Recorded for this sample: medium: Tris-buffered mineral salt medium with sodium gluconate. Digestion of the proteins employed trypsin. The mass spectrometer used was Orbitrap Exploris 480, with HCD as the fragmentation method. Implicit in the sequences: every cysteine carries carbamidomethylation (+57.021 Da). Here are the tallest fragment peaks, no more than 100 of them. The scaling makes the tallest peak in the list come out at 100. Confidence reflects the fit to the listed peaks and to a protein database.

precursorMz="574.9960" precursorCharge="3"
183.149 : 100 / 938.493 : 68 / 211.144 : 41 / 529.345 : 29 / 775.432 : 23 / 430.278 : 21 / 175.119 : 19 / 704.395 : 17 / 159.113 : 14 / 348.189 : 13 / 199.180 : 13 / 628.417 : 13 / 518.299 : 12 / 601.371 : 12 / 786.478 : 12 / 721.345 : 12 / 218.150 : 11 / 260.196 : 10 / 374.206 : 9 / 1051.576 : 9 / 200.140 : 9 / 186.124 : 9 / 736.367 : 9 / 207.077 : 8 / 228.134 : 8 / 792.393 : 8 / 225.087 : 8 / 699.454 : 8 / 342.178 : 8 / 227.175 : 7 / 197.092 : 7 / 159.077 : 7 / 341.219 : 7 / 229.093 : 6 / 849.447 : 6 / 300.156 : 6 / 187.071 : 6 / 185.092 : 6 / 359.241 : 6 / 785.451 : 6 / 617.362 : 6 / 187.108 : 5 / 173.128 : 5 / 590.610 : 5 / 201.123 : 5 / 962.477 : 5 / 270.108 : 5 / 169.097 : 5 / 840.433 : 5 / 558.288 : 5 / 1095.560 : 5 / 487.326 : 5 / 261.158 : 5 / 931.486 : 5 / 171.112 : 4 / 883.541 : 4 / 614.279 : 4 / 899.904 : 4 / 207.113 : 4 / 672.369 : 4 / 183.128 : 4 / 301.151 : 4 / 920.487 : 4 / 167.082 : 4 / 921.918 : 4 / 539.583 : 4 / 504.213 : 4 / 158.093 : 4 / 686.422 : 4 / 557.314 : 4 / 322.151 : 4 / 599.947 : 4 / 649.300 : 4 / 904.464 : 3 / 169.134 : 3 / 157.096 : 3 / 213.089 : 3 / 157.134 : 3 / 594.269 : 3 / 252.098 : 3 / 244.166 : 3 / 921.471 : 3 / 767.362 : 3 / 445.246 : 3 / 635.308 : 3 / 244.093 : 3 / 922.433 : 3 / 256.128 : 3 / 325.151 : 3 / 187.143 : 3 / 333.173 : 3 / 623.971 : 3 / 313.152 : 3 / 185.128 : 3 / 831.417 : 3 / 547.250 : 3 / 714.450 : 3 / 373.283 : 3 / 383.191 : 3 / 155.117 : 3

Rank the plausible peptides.
ILKGPEDSPSAVVALAR
Estimated confidence: very high
Alternative assignments: none close

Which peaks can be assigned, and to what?
158.093 [y1-NH3], 169.134 [b3-H2O 2+], 175.119 [y1], 199.180 [a2], 227.175 [b2], 359.241 [y3], 430.278 [y4], 529.345 [y5], 628.417 [y6], 699.454 [y7], 786.478 [y8], 840.433 [b8], 883.541 [y9], 920.487 [b9-NH3], 1095.560 [b11]

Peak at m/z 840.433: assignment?
m/z 840.433 is b8: the first 8 residues (ILKGPEDS), charge 1+.

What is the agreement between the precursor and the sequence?
The calculated m/z is 574.9965, so the error is -0.8 ppm.

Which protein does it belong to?
Succinate-semialdehyde dehydrogenase (gabD, Q1LG97), residues 172 to 188.